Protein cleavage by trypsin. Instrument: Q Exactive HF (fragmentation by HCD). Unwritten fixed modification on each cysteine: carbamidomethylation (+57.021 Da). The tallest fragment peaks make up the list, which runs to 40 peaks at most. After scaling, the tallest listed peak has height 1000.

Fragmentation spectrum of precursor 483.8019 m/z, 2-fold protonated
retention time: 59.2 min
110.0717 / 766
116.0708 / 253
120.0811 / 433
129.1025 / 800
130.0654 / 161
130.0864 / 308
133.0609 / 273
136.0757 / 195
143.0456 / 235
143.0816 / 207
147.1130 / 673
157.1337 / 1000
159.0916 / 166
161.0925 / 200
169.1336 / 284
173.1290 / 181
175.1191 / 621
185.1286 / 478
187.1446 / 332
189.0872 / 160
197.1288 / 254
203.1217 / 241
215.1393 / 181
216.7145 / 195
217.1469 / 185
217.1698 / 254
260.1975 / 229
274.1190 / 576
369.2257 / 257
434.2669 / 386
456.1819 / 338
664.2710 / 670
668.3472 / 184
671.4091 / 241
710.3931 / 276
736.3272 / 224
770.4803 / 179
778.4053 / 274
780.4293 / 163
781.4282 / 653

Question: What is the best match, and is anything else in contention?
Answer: VPVSQPIVK, near certain

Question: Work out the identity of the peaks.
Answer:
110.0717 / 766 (n/a)
116.0708 / 253 (n/a)
120.0811 / 433 (n/a)
129.1025 / 800 (y1-H2O)
130.0654 / 161 (n/a)
130.0864 / 308 (y1-NH3)
133.0609 / 273 (n/a)
136.0757 / 195 (n/a)
143.0456 / 235 (n/a)
143.0816 / 207 (n/a)
147.1130 / 673 (y1)
157.1337 / 1000 (n/a)
159.0916 / 166 (n/a)
161.0925 / 200 (n/a)
169.1336 / 284 (a2)
173.1290 / 181 (n/a)
175.1191 / 621 (n/a)
185.1286 / 478 (n/a)
187.1446 / 332 (n/a)
189.0872 / 160 (n/a)
197.1288 / 254 (b2)
203.1217 / 241 (n/a)
215.1393 / 181 (n/a)
216.7145 / 195 (n/a)
217.1469 / 185 (n/a)
217.1698 / 254 (n/a)
260.1975 / 229 (n/a)
274.1190 / 576 (n/a)
369.2257 / 257 (n/a)
434.2669 / 386 (y8++)
456.1819 / 338 (n/a)
664.2710 / 670 (n/a)
668.3472 / 184 (n/a)
671.4091 / 241 (y6)
710.3931 / 276 (n/a)
736.3272 / 224 (n/a)
770.4803 / 179 (y7)
778.4053 / 274 (n/a)
780.4293 / 163 (n/a)
781.4282 / 653 (n/a)

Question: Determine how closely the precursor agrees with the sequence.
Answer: Theoretical m/z = 483.8028, thus error = -1.8 ppm.